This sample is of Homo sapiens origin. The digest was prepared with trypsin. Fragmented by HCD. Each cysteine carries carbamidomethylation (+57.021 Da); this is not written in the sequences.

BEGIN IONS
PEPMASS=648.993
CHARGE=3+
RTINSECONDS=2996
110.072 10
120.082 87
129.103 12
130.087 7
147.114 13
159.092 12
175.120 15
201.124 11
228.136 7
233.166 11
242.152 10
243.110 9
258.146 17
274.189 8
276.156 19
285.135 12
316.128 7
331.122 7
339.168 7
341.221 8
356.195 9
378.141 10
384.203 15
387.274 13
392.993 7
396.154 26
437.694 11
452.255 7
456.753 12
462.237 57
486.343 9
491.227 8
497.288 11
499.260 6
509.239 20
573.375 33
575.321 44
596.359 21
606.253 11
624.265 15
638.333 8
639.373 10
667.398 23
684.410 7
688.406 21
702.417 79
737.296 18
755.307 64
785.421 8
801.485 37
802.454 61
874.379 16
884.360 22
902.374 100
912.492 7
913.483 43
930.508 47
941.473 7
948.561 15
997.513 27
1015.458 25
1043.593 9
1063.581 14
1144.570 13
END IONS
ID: EEHLN[Deamidated]MFIQNLLWEK (99%)
Molecular formula: C89H133N21O26S; Calculated monoisotopic mass: 1943.9451 Da; Cleavages seen: 12 of 14; Precursor neutral mass: 1943.957 Da
Identified fragments: [(110.072, "imm. H"), (120.082, "imm. F"), (129.103, "y1-18"), (130.087, "y1-17"), (147.114, "y1"), (159.092, "imm. W"), (228.136, "internal NL"), (242.152, "internal IQ"), (243.110, "internal QN"), (258.146, "y2-18"), (276.156, "y2"), (316.128, "internal WE"), (341.221, "internal NLL"), (356.195, "internal IQN"), (378.141, "b3-18"), (396.154, "b3"), (456.753, "y7-18(2+)"), (462.237, "y3"), (491.227, "b4-18"), (509.239, "b4"), (575.321, "y4"), (606.253, "b5-18"), (624.265, "b5"), (688.406, "y5"), (737.296, "b6-18"), (755.307, "b6"), (785.421, "y6-17"), (802.454, "y6"), (874.379, "a7"), (884.360, "b7-18"), (902.374, "b7"), (912.492, "y7-18"), (913.483, "y7-17"), (930.508, "y7"), (1015.458, "b8"), (1043.593, "y8")]